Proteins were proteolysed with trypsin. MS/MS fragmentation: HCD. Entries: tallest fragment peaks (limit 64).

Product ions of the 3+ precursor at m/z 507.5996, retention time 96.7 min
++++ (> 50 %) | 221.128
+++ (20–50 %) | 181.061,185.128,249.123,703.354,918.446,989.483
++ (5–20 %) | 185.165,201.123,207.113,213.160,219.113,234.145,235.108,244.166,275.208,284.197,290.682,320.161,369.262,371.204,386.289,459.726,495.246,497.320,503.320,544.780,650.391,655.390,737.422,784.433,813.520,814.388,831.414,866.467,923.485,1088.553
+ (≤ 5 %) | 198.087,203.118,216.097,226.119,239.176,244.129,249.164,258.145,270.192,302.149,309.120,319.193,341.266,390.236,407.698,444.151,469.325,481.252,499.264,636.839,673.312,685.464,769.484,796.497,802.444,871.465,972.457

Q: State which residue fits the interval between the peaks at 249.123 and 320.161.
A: The spacing comes out at 71.038. That corresponds to alanine (A), residue mass 71.037.

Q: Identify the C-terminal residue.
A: Residue: lysine (K).

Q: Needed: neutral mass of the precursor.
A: The expression (m/z − 1.00728) × 3 evaluates to 1519.777 Da.

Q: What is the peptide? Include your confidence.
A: TFAIVASQGFQHSK (0.99)

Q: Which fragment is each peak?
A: 234.145 = y2 +SK | 371.204 = y3 +H | 499.264 = y4 +Q | 703.354 = y6 +GF | 831.414 = y7 +Q | 918.446 = y8 +S | 459.726 = y8++ | 989.483 = y9 +A | 495.246 = y9++ | 1088.553 = y10 +V | 544.780 = y10++ | 636.839 = y12++ +AI | 249.123 = b2 +TF | 320.161 = b3 +A | 481.252 = y4-H2O | 814.388 = y7-NH3 | 407.698 = y7-NH3++ | 972.457 = y9-NH3 | 302.149 = b3-H2O | 221.128 = a2 | 185.128 = internal AI | 185.165 = internal IV-CO | 198.087 = internal SQ-H2O | 213.160 = internal IV | 216.097 = internal SQ | 219.113 = internal FA | 258.145 = internal VAS | 284.197 = internal AIV